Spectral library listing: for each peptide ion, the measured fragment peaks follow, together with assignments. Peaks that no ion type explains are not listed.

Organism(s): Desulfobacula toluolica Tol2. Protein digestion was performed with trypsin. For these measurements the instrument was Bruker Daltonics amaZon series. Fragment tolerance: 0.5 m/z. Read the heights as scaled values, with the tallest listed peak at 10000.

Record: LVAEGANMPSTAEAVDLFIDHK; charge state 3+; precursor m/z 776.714
- 184.90 283 = a2
- 212.84 510 = b2
- 381.14 343 = y3-H2O
- 413.10 590 = b4
- 452.08 386 = b5-H2O
- 512.18 216 = y4
- 513.19 314 = a6
- 523.20 274 = b6-H2O
- 541.24 771 = b6
- 638.21 969 = b7-NH3
- 670.81 844 = y12-H2O++
- 680.09 251 = y12++
- 706.14 6772 = y20+++
- 768.40 1160 = b8-H2O
- 771.88 5132 = y14++
- 837.39 2830 = y15++
- 894.39 3281 = y16++
- 930.00 1240 = y17++
- 949.44 336 = y18-H2O++
- 958.20 8140 = y18++
- 986.41 244 = y8
- 2115.85 10000 = y20
How sure: high